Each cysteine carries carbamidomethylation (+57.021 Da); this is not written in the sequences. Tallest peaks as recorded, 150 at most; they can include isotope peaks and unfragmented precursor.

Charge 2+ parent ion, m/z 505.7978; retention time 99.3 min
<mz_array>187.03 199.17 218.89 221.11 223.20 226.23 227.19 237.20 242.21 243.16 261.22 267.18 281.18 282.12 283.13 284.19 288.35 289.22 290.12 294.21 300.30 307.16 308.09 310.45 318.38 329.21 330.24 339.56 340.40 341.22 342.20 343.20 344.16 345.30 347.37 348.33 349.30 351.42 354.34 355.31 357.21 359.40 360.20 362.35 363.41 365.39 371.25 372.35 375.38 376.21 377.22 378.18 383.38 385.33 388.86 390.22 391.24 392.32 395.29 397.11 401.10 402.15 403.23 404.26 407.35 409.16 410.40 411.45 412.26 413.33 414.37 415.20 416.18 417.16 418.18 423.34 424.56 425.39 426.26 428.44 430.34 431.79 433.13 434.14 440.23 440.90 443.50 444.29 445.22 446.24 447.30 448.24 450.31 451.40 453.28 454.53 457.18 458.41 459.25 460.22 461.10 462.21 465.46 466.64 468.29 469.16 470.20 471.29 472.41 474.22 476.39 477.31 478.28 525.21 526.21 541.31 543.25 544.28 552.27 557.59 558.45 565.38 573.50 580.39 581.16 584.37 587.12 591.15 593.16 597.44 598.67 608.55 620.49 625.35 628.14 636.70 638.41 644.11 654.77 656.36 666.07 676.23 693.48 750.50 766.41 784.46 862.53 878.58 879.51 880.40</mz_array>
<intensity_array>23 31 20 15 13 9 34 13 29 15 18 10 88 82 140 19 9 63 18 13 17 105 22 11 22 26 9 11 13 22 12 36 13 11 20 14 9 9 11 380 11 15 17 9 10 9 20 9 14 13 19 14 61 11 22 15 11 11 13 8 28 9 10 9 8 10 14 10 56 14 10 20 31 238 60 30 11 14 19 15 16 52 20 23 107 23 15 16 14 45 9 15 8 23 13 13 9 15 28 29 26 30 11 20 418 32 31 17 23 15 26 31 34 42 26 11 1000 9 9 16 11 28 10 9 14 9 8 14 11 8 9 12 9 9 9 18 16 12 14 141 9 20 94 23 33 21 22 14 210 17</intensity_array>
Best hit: IIQLPQGEL
Assignment confidence: 0.99
Lower-ranked matches: none in contention
Mods: none
Chemical formula: C46H79N11O14
Mass error: +0.2 ppm
Intensity explained: 47%
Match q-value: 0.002
Protein match: ATP synthase subunit a, chloroplastic (atpI, P56758)
Position in protein: 121-129
Organism: Arabidopsis thaliana
Observed mass: 1009.581 Da
Cleavage: one end was not made by the enzyme
Residues the ladder does not order: none
Assigned peaks: a2 = 199.17, b2 = 227.19, b3 = 355.31, y4 = 446.24, y4 13C = 447.30, b4-NH3 = 451.40, b4 = 468.29, b4 13C = 469.16, y5-H2O = 525.21, y5 = 543.25, y5 13C = 544.28, b5 = 565.38, y6 = 656.36, b6 = 693.48, b7 = 750.50, y7-H2O = 766.41, y7 = 784.46, b8-NH3 = 862.53, b8 = 879.51, b8 13C = 880.40

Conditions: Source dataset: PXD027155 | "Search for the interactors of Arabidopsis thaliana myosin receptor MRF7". The sample is from Arabidopsis thaliana. Sample conditions: strain: Col-0; material: whole seedlings; genotype: overexpression of GFP-ΔMRF7 (lacking DUF593); treatment: GFP-Trap pull-down; time: 2 weeks; medium: half-strength MS agar; extract: GFP-Trap co-immunoprecipitate, in-gel trypsin digest. The digestion used trypsin. Data were collected with CID fragmentation on LTQ Orbitrap Velos. MS2 resolution: low (0.5 m/z tolerance).